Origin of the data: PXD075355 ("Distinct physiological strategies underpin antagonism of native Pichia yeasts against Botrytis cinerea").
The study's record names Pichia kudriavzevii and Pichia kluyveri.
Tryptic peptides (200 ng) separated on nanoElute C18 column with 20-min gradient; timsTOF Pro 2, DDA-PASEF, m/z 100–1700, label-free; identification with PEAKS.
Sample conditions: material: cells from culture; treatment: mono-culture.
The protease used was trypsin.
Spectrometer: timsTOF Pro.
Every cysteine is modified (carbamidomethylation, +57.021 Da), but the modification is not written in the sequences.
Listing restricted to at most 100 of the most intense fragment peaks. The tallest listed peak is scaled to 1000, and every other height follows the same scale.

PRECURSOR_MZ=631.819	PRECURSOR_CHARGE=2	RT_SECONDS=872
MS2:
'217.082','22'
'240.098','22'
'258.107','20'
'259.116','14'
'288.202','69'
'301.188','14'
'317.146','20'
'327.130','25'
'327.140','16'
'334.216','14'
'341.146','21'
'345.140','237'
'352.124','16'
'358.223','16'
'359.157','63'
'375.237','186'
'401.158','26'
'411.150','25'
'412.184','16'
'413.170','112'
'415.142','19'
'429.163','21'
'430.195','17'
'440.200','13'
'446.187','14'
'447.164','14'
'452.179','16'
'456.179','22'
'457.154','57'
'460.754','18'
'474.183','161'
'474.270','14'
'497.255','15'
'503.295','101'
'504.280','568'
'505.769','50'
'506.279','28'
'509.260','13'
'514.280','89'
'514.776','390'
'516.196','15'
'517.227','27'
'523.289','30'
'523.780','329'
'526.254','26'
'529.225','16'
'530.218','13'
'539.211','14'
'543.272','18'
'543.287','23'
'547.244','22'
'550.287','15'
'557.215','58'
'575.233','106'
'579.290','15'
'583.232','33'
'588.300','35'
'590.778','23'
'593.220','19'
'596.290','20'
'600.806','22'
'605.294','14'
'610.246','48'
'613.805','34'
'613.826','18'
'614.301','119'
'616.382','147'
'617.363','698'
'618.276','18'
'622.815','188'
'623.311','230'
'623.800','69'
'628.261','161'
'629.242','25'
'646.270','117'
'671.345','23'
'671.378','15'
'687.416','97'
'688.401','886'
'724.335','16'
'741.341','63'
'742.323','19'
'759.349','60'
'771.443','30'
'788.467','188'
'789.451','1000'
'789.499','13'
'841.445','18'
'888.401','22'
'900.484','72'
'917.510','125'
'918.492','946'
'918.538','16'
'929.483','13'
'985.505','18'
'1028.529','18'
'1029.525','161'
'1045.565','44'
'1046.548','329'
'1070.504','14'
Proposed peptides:
  SEQETAIQ[Deamidated]SIR, probability 99%
Modifications: deamidation on Q8; Formula: C51H87N15O22; Matched intensity: 79%; Bond coverage: 9 of 10; Neutral mass: 1261.623 Da; Residues the ladder does not order: I10-R11
Labelled peaks: {"217.08": "b2", "240.10": "int. EQ-H2O", "258.11": "int. EQ", "288.20": "y2", "317.15": "a3", "327.13": "b3-H2O", "341.15": "int. QET-H2O", "345.14": "b3", "359.16": "int. QET", "375.24": "y3", "430.20": "int. QETA", "446.19": "a4", "456.18": "b4-H2O", "457.15": "b4-NH3", "474.18": "b4", "504.28": "y4", "514.78": "y9-H2O^2", "523.78": "y9^2", "557.22": "b5-H2O", "575.23": "b5", "579.29": "y10-H2O^2", "588.30": "y10^2", "617.36": "y5", "618.28": "a6", "622.82": "precursor-H2O^2", "623.31": "precursor-NH3^2", "628.26": "b6-H2O", "629.24": "b6-NH3", "646.27": "b6", "671.38": "y6-NH3", "688.40": "y6", "741.34": "b7-H2O", "742.32": "b7-NH3", "759.35": "b7", "771.44": "y7-H2O", "789.45": "y7", "888.40": "b8", "900.48": "y8-H2O", "918.49": "y8", "1028.53": "y9-H2O", "1029.53": "y9-NH3", "1046.55": "y9", "1070.50": "b10-H2O"}